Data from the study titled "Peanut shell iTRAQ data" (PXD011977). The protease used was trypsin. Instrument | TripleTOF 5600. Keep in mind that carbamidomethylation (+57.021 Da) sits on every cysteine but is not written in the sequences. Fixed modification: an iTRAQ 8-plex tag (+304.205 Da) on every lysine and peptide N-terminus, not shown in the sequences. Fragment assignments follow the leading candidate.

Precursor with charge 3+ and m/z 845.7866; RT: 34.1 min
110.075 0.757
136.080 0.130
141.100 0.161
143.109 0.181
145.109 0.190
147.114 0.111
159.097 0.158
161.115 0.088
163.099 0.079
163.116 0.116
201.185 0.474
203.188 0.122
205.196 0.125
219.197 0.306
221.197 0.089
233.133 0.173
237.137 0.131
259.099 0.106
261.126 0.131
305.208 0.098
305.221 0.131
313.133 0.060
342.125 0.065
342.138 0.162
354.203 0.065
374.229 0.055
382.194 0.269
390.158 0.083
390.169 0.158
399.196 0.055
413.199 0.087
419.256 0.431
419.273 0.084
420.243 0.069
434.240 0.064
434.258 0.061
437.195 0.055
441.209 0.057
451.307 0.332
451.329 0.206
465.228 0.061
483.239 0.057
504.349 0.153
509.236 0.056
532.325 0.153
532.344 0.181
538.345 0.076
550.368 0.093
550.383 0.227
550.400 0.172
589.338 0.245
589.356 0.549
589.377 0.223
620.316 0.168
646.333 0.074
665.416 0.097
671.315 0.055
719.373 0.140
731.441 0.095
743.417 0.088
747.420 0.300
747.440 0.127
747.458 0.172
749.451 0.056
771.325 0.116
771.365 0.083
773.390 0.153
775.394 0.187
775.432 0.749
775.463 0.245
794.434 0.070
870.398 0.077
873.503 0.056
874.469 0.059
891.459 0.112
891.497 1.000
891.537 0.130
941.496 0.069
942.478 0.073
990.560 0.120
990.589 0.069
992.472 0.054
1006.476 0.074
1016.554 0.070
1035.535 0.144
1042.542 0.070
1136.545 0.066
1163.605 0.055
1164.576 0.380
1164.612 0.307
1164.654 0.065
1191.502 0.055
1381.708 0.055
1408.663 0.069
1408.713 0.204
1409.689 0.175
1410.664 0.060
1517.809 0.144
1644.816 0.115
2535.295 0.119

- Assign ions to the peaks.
  550.38 (y2 +VK) | 665.42 (y3 +D) | 891.50 (y5 +PE) | 990.59 (y6 +V) | 419.26 (b1 +N) | 532.34 (b2 +L) | 589.36 (b3 +G) | 775.43 (b4 +W) | 1164.61 (b7 +PYE) | 1408.71 (b9 +PF) | 773.39 (b10^2 +H) | 1644.82 (b11 +V) | 873.50 (y5-H2O) | 874.47 (y5-NH3) | 504.35 (a2) | 747.44 (a4) | 342.13 (PED internal)

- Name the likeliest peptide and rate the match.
  * NLGWPYEPFHVPEDVK, 99%